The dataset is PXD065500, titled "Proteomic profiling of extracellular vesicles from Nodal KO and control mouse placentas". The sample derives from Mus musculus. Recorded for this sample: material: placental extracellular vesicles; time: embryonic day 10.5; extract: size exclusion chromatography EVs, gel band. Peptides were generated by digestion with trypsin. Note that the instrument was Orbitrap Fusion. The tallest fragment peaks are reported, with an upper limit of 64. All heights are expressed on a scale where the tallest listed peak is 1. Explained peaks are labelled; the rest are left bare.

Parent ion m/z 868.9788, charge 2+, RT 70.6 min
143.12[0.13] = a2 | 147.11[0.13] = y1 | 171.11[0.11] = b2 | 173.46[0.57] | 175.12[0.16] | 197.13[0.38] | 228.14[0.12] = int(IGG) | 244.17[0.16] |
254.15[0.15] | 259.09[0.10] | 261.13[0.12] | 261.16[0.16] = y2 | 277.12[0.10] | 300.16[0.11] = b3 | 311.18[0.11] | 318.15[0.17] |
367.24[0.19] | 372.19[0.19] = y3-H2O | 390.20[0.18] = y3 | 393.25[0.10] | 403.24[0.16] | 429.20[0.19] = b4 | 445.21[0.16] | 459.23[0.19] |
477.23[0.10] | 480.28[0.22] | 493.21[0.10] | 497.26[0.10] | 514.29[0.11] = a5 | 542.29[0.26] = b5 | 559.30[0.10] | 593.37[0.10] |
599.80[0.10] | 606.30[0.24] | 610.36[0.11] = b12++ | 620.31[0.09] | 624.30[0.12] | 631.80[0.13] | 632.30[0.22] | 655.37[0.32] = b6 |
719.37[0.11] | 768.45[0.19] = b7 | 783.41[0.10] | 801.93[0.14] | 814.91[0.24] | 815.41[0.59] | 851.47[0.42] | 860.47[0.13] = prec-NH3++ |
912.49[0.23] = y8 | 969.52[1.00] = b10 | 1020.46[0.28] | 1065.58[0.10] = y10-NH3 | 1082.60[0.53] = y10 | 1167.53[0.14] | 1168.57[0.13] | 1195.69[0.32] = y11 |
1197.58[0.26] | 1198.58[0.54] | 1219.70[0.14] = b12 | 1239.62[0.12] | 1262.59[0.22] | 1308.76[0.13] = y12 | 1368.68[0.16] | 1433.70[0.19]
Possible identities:
1. GLEELLIGGSHLKENK - 99%
Chemical formula: C76H129N21O25 | Monoisotopic mass: 1735.9468 Da | Mass error: -2.2 ppm | Bonds covered: 12 of 15 | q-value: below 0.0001 | Protein match: Collagen alpha-1(VI) chain (Col6a1, Q04857) | Protein positions: 135-150 | Order not fixed by the main ion series: G1-L2, G9-S10, H11-L12